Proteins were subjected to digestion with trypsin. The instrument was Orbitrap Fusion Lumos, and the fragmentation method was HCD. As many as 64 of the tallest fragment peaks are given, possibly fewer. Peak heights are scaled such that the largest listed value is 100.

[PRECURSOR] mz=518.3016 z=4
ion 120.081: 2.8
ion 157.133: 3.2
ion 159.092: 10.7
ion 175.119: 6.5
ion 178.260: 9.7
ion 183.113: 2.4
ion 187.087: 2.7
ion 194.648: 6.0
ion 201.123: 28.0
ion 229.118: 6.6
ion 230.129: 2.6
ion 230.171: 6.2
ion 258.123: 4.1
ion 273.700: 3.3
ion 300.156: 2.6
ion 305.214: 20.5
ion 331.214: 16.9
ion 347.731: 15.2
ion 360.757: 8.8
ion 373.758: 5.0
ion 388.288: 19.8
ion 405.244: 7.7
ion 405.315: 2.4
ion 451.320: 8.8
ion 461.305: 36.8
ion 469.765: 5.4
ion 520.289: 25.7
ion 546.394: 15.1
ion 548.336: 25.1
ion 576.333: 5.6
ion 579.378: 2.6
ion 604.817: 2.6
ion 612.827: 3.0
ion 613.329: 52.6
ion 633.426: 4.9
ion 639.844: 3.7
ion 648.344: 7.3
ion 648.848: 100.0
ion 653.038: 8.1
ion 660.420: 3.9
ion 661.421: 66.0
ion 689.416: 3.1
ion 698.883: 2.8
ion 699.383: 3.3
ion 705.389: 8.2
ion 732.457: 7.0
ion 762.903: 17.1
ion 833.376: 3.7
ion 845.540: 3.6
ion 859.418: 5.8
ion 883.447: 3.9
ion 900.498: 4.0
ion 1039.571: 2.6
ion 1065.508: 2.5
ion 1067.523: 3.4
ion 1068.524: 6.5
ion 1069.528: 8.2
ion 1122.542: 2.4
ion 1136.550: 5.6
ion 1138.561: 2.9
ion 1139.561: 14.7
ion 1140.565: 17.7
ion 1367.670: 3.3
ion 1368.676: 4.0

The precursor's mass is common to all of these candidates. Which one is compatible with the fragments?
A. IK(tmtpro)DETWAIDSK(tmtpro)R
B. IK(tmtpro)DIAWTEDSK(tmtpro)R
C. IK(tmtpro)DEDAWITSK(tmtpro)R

Pick B, IK(tmtpro)DIAWTEDSK(tmtpro)R.

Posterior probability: 99%
Fragment ions: 175.119 = y1+, 347.731 = y3++, 405.244 = y4++, 469.765 = y5++, 1039.571 = y6+, 520.289 = y6++, 613.329 = y7++, 648.848 = y8++, 705.389 = y9++, 762.903 = y10++, 653.038 = y11+++, 546.394 = b2+, 273.700 = b2++, 661.421 = b3+, 331.214 = b3++, 845.540 = b5+, 604.817 = y7-NH3++, 639.844 = y8-H2O++, 633.426 = a3+, 201.123 = int(DI-CO), 229.118 = int(DI), 230.129 = int(AW-CO), 258.123 = int(AW), 300.156 = int(DIA), 548.336 = int(K(tmtpro)D), 732.457 = int(K(tmtpro)DIA), 159.092 = imm(W), 305.214 = whole tag